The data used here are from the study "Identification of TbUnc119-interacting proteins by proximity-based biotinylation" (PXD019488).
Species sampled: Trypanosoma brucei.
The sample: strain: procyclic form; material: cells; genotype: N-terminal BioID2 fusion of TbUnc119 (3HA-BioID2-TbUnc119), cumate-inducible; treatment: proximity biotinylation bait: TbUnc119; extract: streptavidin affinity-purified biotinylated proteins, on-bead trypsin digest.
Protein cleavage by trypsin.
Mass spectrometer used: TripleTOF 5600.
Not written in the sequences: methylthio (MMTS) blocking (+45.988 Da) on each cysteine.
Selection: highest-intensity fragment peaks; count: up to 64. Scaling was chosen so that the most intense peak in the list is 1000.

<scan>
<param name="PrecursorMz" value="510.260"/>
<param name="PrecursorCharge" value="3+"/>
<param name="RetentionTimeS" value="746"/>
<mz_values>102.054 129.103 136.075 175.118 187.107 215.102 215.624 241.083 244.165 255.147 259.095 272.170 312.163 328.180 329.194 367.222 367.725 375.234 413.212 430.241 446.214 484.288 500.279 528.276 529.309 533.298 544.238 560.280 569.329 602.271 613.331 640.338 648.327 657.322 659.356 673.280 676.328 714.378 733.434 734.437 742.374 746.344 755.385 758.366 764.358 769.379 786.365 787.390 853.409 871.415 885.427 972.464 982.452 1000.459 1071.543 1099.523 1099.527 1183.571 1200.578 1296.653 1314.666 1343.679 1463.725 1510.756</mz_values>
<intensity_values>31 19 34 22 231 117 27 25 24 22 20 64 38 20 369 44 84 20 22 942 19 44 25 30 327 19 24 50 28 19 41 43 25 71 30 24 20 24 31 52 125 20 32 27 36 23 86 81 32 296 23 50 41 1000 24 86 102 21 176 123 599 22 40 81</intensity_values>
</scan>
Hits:
#1 DVLREEEEVTGPR, 99%
PTMs: none
Elemental formula: C63H105N19O25
Explained intensity: 82%
Backbone bonds with an ion: 10 of 12
Neutral mass: 1527.758 Da
Order not shown by the fragments: D1-V2, L3-R4
What each peak is: y1 175.118; y2 272.170; y3 329.194; y4 430.241; y4²⁺ 215.624; y5 529.309; y7 787.390; y11 1314.666; b2 215.102; b4 484.288; b5 613.331; b6 742.374; b7 871.415; b8 1000.459; b9 1099.527; b10 1200.578; y2-NH3 255.147; y3-NH3 312.163; y4-NH3 413.212; y6-H2O 640.338; y7-H2O 769.379; y11-H2O 1296.653; b7-H2O 853.409; b8-H2O 982.452; a2 187.107; a6 714.378; a8 972.464; internal-EE-H2O 241.083; internal-EE 259.095; internal-LREE 528.276; internal-REEE 544.238; E immonium 102.054